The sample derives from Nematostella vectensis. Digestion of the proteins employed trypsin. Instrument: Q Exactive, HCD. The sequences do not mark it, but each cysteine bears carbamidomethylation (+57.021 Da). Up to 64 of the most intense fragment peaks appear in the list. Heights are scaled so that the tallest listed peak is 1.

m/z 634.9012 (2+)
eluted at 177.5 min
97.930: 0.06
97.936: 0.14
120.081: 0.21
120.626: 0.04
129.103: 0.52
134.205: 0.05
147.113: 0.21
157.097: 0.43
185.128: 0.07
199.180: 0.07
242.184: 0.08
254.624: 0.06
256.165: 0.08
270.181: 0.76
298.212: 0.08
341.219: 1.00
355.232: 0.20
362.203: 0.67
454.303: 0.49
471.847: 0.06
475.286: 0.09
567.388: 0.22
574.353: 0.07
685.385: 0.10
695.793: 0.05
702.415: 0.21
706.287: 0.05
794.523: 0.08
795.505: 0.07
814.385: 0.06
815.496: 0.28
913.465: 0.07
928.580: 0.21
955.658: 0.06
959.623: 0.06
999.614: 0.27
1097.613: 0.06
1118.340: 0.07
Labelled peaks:
  147.113 y1
  362.203 y3
  475.286 y4
  574.353 y5
  702.415 y6
  815.496 y7
  928.580 y8
  999.614 y9
  157.097 b1
  270.181 b2
  341.219 b3
  454.303 b4
  567.388 b5
  794.523 b7
  685.385 y6-NH3
  129.103 a1
  242.184 a2
  185.128 internal-IA
  298.212 internal-IAL
  355.232 internal-LLQ
Proposed peptides:
1. [Carbamyl]-LIALLQVLSQK	90%
Modifications: carbamylation on the N-terminus | Chemical formula: C58H105N15O16 | Calculated mass: 1267.7864 Da | Intensity explained: 82% | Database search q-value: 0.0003 | From protein: Calponin-homology (CH) domain-containing protein (NEMVEDRAFT_v1g239614, A7RNL3) | Species: Nematostella vectensis | Observed mass: 1267.788 Da